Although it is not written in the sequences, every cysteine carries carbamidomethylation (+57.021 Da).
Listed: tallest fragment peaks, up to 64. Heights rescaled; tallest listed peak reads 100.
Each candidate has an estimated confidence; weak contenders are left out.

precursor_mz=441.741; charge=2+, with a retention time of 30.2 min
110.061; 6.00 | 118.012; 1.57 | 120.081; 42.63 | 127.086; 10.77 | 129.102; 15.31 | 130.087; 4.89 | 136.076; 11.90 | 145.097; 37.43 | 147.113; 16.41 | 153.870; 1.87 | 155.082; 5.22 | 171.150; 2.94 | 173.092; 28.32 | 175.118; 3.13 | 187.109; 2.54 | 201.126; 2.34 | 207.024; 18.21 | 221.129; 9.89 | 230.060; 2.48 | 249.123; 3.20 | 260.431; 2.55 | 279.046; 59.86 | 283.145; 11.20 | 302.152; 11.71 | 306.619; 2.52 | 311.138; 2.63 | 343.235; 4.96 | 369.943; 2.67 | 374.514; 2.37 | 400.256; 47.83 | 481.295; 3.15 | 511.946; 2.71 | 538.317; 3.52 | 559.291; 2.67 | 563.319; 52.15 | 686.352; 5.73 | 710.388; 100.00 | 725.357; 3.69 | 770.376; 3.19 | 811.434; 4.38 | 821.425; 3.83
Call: ATFYGPVK (secure)
Modified residues: none | Chemical formula: C43H63N9O11 | Share of listed intensity explained: 73% | Cleavages seen: 6 of 7 | Protein: Cullin-3 (CUL3, Q13618) | Precursor neutral mass: 881.467 Da
Labelled peaks:
Imm-F: 120.081
y1-H2O: 129.102
y1-NH3: 130.087
Imm-Y: 136.076
a2: 145.097
y1: 147.113
b2-H2O: 155.082
b2: 173.092
int TF-CO: 221.129
int TF: 249.123
int FY-CO: 283.145
b3-H2O: 302.152
int FY: 311.138
y3: 343.235
y4: 400.256
y5: 563.319
y6: 710.388
y7: 811.434

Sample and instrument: Material from Homo sapiens was analysed. Ions fragmented via HCD.